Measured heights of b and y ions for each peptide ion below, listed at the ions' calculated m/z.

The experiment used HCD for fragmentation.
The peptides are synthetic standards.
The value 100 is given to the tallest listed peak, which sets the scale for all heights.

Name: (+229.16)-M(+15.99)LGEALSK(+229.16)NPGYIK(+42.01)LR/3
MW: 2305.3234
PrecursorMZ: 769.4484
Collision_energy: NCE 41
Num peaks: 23
175.119 85 y1
288.203 13 y2
377.206 19 b1
458.309 21 y3
490.290 3 b2
571.393 16 y4
652.886 4 b8++
676.354 10 b4
680.419 15 y9++
709.908 8 b9++
723.935 20 y10++
734.456 13 y5
747.391 8 b5
780.477 14 y11++
786.945 10 b11++
791.477 16 y6
815.996 17 y12++
880.517 8 y13++
888.530 100 y7
909.028 22 y14++
965.570 19 y15++
1002.573 38 y8
1446.863 10 y10

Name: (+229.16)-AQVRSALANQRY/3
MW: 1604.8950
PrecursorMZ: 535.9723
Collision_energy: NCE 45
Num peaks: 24
182.081 11 y1
301.207 42 b1
338.182 8 y2
342.721 24 b4++
386.237 10 b5++
421.756 31 b6++
429.266 100 b2
466.241 8 y3
478.298 48 b7++
513.817 33 b8++
528.334 30 b3
539.791 2 y9++
570.838 37 b9++
580.284 13 y4
589.325 2 y10++
634.867 19 b10++
651.321 32 y5
653.355 3 y11++
764.405 17 y6
771.467 3 b5
835.442 11 y7
842.505 3 b6
922.474 19 y8
955.589 4 b7

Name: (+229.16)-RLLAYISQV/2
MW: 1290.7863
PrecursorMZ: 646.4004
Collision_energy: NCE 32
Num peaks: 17
118.086 3 y1
246.145 17 y2
333.177 15 y3
342.242 6 b4++
386.271 7 b1
423.774 40 b5++
446.261 4 y4
480.316 45 b6++
499.355 3 b2
523.832 58 b7++
587.861 100 b8++
612.439 6 b3
683.477 8 b4
846.540 35 b5
959.624 43 b6
1046.656 28 b7
1174.715 7 b8

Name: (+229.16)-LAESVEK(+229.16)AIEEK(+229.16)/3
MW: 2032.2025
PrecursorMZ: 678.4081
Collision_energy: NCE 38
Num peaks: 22
343.254 82 b1
376.276 79 y1
414.291 34 b2
505.318 50 y2
543.334 39 b3
588.374 53 y6++
608.371 57 b7++
630.366 35 b4
634.361 65 y3
643.890 78 b8++
652.895 22 y7++
700.432 40 b9++
702.429 17 y8++
729.434 21 b5
745.945 47 y9++
747.445 40 y4
764.953 38 b10++
810.466 38 y10++
818.482 42 y5
829.474 29 b11++
845.985 100 y11++
858.477 25 b6

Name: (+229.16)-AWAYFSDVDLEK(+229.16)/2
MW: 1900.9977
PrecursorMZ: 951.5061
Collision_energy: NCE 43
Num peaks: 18
301.207 100 b1
376.276 49 y1
487.287 67 b2
505.318 17 y2
558.324 58 b3
618.402 30 y3
721.387 24 b4
733.429 9 y4
832.498 9 y5
868.456 6 b5
947.525 3 y6
955.488 2 b6
1034.557 4 y7
1070.514 9 b7
1181.625 3 y8
1284.610 5 b9
1344.688 1 y9
1415.726 1 y10

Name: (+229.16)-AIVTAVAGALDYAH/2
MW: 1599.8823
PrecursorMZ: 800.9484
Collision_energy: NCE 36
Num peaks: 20
156.077 100 y1
227.114 33 y2
301.207 24 b1
390.177 13 y3
414.291 26 b2
505.204 7 y4
513.360 24 b3
614.407 19 b4
618.288 4 y5
685.445 45 b5
746.347 4 y7
784.513 38 b6
817.384 3 y8
855.550 20 b7
912.572 17 b8
983.609 18 b9
1096.693 5 b10
1211.720 12 b11
1374.783 4 b12
1445.820 5 b13

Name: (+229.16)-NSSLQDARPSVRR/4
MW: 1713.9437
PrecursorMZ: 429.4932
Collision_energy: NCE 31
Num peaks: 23
175.119 27 y1
281.175 100 y7+++
307.690 8 y5++
319.518 2 y8+++
344.213 12 b1
362.204 6 y9+++
399.899 6 y10+++
421.259 25 y7++
431.245 27 b2
457.920 2 y12+++
478.773 27 y8++
514.285 8 b12+++
518.277 67 b3
542.802 40 y9++
551.296 1 b8++
599.344 10 y10++
614.373 4 y5
631.361 17 b4
642.860 3 y11++
686.376 4 y12++
692.873 1 b11++
759.420 2 b5
874.447 25 b6